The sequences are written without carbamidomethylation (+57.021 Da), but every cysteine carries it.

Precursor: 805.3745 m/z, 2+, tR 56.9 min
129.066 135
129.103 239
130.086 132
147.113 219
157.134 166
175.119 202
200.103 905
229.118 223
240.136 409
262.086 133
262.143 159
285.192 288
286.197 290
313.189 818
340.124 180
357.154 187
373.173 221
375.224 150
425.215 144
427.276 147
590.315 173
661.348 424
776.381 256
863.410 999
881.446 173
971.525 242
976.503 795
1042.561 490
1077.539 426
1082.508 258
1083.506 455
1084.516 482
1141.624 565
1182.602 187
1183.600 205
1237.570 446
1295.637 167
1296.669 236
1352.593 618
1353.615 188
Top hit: GSIDCTLSDATNLDK
Estimated confidence: very strong
Next best: n/a
PTMs: only the fixed ones | Calculated monoisotopic mass: 1608.7301 Da | Mass error: +2.7 ppm | Explained intensity: 46% | Protein: TRAP dicarboxylate transporter-DctP subunit (Pden_3540, A1B7W6)
Annotated peaks: 129.103 -> y1-H2O, 130.086 -> y1-NH3, 147.113 -> y1, 229.118 -> int. ID, 240.136 -> b3-H2O, 262.086 -> int. CT, 262.143 -> y2, 373.173 -> b4, 375.224 -> y3, 590.315 -> y5, 661.348 -> y6, 776.381 -> y7, 863.410 -> y8, 976.503 -> y9, 1077.539 -> y10, 1237.570 -> y11, 1352.593 -> y12

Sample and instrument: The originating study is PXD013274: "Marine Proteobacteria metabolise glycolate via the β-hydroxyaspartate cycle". This sample is of Paracoccus denitrificans PD1222 origin. Experimental condition: strain: PD1222; material: cells; time: mid-exponential phase; extract: SDS lysate, tryptic peptides (SP3). Enzyme used for proteolysis: trypsin. Recorded on Q Exactive.